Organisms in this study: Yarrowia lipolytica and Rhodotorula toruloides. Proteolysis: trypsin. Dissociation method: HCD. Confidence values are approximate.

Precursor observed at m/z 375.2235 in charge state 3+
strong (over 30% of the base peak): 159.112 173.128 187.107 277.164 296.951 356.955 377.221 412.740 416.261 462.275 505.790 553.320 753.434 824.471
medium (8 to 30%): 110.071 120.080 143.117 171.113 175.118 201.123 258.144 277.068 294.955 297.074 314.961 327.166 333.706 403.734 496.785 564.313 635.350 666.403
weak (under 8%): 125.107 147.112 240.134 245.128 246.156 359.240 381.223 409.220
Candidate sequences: {"LSVASLHGLAR": 0.99}
Formula: C49H86N16O14; Monoisotopic mass: 1122.6509 Da; Mass error: -2.0 ppm; Share of listed intensity explained: 81%; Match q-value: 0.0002; Residues whose order the peaks leave open: none
What each peak is: 110.071 immonium H, 143.117 internal-VA-CO, 159.112 internal-SV-CO, 171.113 internal-VA, 173.128 a2, 175.118 y1, 187.107 internal-SV, 201.123 b2, 240.134 internal-SVA-H2O, 246.156 y2, 258.144 internal-SVA, 277.164 y5++, 333.706 y6++, 359.240 y3, 377.221 y7++, 403.734 y8-H2O++, 409.220 internal-ASLH, 412.740 y8++, 416.261 y4, 462.275 y9++, 496.785 y10-H2O++, 505.790 y10++, 553.320 y5, 666.403 y6, 753.434 y7, 824.471 y8